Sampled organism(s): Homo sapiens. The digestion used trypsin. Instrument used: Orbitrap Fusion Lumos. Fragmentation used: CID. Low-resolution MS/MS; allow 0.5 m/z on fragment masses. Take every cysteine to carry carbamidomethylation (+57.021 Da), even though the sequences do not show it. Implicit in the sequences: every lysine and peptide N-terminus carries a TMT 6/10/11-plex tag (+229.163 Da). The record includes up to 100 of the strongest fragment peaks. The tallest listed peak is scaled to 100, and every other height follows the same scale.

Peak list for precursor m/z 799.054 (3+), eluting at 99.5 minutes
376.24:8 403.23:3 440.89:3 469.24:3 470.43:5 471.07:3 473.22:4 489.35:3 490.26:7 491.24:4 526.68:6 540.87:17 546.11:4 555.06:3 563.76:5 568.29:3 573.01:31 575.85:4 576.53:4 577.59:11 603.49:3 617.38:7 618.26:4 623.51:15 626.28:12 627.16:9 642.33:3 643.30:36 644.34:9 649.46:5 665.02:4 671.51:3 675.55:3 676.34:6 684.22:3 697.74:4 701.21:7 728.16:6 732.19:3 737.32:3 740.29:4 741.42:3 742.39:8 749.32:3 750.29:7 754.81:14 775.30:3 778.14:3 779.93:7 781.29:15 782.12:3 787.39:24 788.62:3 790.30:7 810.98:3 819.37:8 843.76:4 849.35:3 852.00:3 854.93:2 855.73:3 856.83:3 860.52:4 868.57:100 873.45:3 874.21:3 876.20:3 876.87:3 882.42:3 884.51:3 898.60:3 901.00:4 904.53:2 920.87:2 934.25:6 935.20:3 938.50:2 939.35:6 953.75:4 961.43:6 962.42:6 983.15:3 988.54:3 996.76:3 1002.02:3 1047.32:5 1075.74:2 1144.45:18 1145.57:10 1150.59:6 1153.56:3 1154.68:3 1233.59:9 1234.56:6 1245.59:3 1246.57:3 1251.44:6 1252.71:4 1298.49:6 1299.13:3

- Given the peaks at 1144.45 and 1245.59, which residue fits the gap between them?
  They sit 101.14 apart, and that matches threonine (T) (residue mass 101.05).

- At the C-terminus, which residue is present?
  Residue: arginine (R).

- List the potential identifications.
  LVANDS[Phospho]QLTPLEEWSNNR - 99%

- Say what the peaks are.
  490.26 (y4+) | 676.34 (y5+) | 1144.45 (y9+) | 573.01 (y9++) | 1245.59 (y10+) | 623.51 (y10++) | 742.39 (b5+) | 1150.59 (b8+) | 1153.56 (b9-H3PO4+) | 1233.59 (b9-H2O+) | 577.59 (b9-H3PO4++) | 626.28 (b9++ or b10-H3PO4++) | 1145.57 (y9+ M+1) | 1234.56 (b9-H2O+ M+1) | 1246.57 (y10+ M+1)

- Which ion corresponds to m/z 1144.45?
  m/z 1144.45 is due to y9+, that is, the last 9 residues (PLEEWSNNR), charge 1+.

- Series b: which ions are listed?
  b5 and b8.

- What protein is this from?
  Outer kinetochore KNL1 complex subunit KNL1 (KNL1, Q8NG31), residues 1034 to 1051.

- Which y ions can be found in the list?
  y4, y5, y9 and y10.